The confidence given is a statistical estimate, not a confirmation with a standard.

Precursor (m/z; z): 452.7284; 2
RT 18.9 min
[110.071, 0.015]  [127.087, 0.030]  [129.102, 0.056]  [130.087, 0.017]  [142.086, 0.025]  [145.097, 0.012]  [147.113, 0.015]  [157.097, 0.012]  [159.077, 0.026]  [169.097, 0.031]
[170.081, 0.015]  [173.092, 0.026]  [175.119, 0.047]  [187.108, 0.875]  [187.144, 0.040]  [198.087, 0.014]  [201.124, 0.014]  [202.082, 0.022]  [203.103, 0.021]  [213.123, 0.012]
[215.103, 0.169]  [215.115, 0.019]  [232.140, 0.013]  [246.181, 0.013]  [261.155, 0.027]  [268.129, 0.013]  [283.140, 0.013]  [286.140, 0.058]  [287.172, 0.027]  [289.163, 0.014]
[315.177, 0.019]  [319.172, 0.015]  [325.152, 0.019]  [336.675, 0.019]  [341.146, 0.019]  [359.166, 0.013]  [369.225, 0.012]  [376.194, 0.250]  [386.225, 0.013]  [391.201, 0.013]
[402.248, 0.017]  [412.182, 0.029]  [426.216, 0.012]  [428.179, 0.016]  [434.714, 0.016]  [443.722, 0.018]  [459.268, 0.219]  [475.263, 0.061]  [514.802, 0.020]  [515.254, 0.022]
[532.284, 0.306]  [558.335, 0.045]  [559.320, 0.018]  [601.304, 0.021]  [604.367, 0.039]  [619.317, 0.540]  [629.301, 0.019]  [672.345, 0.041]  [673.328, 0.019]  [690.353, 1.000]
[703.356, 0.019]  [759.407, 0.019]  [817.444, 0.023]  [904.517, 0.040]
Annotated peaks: 175.12 (y1), 475.26 (y4), 532.28 (y5), 619.32 (y6), 157.10 (b2), 286.14 (b3), 515.25 (y5-NH3), 601.30 (y6-H2O), 268.13 (b3-H2O), 412.18 (b5-H2O), 129.10 (a2), 443.72 (parent-H2O^2+), 202.08 (internal SGG)
Peptide call: GVESGGKDR [0.50]; or PSTSNVSGR [0.40]
The evidence is split between these peptides.

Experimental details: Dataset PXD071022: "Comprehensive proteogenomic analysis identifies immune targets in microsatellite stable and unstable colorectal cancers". This sample is of Homo sapiens origin. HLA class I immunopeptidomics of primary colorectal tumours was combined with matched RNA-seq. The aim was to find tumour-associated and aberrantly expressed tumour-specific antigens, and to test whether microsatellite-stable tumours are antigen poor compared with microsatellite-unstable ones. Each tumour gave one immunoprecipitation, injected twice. Sample conditions: material: primary tumor tissue (colon); clinical group: colorectal adenocarcinoma; extract: HLA class I peptides (W6/32 immunoprecipitation). Undigested sample; no protease applied. MS/MS acquired on Orbitrap Ascend.